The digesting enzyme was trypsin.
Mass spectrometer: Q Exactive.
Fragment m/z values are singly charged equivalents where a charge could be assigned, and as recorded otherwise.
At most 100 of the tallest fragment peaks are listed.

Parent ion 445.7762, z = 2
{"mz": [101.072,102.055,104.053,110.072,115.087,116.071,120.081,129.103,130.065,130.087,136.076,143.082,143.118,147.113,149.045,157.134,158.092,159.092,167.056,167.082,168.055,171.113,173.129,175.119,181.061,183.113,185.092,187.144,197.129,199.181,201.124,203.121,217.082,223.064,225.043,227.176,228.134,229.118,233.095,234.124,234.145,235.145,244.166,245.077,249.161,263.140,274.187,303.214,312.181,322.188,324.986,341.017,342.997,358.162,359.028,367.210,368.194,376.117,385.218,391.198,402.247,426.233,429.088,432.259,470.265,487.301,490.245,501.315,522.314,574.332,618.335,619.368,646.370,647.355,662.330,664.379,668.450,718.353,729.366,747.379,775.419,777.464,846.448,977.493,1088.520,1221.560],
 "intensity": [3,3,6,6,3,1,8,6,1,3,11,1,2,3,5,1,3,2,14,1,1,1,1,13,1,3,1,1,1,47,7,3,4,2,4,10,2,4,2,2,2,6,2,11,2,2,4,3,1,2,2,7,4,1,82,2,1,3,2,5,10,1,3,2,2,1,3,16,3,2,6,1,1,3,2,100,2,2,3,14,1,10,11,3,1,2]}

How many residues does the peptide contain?
7 residues in total.

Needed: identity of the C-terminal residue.
Arginine, symbol R.

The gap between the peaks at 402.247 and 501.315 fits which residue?
The interval measures 99.068 and matches valine (V), residue mass 99.068.

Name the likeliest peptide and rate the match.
{"LIYVQVR": "almost certain, 99%"}

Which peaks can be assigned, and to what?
{"175.119": "y1", "274.187": "y2", "402.247": "y3", "501.315": "y4", "664.379": "y5", "777.464": "y6", "227.176": "b2", "158.092": "y1-NH3", "385.218": "y3-NH3", "647.355": "y5-NH3", "199.181": "a2", "228.134": "internal VQ", "235.145": "internal YV-CO", "263.140": "internal YV", "391.198": "internal YVQ", "101.072": "Imm-Q", "136.076": "Imm-Y"}